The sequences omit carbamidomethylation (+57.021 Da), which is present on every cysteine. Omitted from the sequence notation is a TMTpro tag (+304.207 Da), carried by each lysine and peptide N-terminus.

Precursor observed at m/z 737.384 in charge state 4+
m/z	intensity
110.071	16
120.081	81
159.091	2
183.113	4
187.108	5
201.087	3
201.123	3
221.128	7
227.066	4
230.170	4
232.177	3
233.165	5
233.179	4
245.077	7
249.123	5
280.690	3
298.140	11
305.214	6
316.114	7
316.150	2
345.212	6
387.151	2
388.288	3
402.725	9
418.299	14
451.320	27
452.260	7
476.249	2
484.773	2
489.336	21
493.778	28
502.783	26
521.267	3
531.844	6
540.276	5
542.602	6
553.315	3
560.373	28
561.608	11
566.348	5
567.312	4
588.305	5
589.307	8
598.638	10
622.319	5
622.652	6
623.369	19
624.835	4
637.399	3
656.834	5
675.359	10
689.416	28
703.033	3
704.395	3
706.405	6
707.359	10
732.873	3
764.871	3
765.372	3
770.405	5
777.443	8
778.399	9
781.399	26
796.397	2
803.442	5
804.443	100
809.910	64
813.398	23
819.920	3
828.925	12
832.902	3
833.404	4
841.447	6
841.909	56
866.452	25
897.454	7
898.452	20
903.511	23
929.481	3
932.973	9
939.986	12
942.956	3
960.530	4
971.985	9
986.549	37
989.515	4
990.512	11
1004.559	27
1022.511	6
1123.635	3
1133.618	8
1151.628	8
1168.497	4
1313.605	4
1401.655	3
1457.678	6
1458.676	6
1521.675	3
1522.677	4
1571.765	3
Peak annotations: nothing assigned
Likeliest peptide: not identified

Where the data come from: Sample origin: Mus musculus. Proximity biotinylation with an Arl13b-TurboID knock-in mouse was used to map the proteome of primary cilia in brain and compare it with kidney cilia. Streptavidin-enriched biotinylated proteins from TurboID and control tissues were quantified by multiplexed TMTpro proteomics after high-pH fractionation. Experimental condition: extract: streptavidin-enriched biotinylated proteins; fraction: fraction 6. Enzyme: trypsin. Spectra were acquired by HCD fragmentation.